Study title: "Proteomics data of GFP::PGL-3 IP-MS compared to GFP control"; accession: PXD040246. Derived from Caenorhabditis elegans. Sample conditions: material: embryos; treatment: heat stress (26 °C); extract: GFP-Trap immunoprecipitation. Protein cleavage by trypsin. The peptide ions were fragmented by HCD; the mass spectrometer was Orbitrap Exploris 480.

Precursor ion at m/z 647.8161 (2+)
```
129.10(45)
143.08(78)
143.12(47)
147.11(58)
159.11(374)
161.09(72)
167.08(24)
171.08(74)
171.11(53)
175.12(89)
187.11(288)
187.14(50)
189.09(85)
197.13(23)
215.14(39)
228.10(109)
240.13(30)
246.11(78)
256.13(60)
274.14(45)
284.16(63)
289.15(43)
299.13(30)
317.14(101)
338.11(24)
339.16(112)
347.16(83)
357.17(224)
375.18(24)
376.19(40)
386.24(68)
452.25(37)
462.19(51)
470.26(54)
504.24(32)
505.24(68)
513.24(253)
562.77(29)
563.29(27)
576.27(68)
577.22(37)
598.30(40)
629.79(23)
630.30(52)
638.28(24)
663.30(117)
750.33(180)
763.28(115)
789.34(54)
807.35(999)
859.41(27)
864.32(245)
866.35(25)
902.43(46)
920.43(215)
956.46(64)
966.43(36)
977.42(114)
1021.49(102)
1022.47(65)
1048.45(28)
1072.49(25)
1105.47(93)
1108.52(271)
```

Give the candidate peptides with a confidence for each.
SVSTIGSSAENSR (secure)

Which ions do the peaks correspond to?
internal IG-CO 143.12
a2 159.11
internal ST-CO 161.09
internal ST-H2O 171.08
internal IG 171.11
y1 175.12
b2 187.11
internal TI-CO 187.14
internal ST 189.09
internal TI-H2O 197.13
internal TI 215.14
internal SSA-H2O 228.10
internal SSA 246.11
b3-H2O 256.13
b3 274.14
b4-H2O 357.17
b4 375.18
y3 376.19
b5-H2O 470.26
y5 576.27
y6 663.30
y7 750.33
y8-H2O 789.34
y8 807.35
y9-H2O 902.43
y9 920.43
y10 1021.49
y11 1108.52

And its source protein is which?
ubiquitinyl hydrolase 1 (otub-4, O44438), residues 18 to 30.

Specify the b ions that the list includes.
b2, b3 and b4.